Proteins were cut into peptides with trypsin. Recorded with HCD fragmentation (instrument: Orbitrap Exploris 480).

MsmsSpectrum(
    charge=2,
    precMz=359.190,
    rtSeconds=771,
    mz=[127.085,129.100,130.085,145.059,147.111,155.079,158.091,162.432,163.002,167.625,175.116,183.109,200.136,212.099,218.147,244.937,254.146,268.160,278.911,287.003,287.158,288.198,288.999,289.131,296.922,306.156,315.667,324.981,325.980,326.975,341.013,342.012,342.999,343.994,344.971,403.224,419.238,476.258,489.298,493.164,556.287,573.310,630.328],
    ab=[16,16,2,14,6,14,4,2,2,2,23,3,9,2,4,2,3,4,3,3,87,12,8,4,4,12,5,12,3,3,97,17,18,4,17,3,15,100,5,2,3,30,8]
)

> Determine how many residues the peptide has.
The peptide is 7 residues long.

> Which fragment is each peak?
* 175.116 = y1 +R
* 306.156 = y2 +M
* 419.238 = y3 +I
* 476.258 = y4 +G
* 573.310 = y5 +P
* 287.158 = y5++
* 630.328 = y6 +G
* 315.667 = y6++
* 145.059 = b2 +SG
* 158.091 = y1-NH3
* 289.131 = y2-NH3
* 556.287 = y5-NH3
* 127.085 = int. GP-CO
* 155.079 = int. GP
* 212.099 = int. GPG
* 268.160 = int. PGI

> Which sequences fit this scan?
SGPGIMR
Certainty: near certain

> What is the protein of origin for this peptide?
Large ribosomal subunit protein uL15c (RPL15, P25873), residues 122 to 128.

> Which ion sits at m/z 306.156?
m/z 306.156 is due to y2, that is, the last 2 residues (MR), charge 1+.

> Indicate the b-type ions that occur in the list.
b2.

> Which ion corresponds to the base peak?
m/z 476.258 is identified as y4, representing the last 4 residues (GIMR), charge 1+.